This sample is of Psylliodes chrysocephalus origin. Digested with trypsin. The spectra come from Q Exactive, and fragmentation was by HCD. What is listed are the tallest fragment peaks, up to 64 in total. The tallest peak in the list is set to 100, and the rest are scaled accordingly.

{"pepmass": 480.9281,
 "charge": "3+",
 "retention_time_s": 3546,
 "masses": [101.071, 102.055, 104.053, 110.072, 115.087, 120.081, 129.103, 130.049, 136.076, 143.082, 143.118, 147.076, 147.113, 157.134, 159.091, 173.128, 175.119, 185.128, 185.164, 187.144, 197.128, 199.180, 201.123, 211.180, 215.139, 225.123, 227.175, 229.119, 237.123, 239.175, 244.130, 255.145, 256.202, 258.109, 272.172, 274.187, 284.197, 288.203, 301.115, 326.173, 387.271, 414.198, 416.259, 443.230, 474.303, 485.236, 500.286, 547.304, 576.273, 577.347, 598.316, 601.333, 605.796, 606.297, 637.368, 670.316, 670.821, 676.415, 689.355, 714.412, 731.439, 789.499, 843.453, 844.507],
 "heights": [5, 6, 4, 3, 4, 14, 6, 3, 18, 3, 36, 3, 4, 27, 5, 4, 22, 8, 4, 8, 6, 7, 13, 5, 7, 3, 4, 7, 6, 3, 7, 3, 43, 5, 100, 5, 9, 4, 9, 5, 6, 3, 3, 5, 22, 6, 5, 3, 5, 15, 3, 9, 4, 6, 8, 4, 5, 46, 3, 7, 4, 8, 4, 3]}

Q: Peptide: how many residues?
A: Residue count: 13.

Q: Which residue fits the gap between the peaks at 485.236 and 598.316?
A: Here the gap is 113.080, a match for leucine or isoleucine (L/I) with its residue mass of 113.084.

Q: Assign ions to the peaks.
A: 272.172 -> y2; 157.134 -> a2; 175.119 -> y1; 601.333 -> y5; 301.115 -> int(GDQ); 185.128 -> b2; 714.412 -> y6; 485.236 -> b5; 102.055 -> imm(E); 101.071 -> imm(Q); 326.173 -> int(LDP); 500.286 -> y4; 843.453 -> y7; 598.316 -> b6; 414.198 -> int(IGDQ); 255.145 -> y2-NH3

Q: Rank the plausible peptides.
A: AIGDQLELTLDPR 99%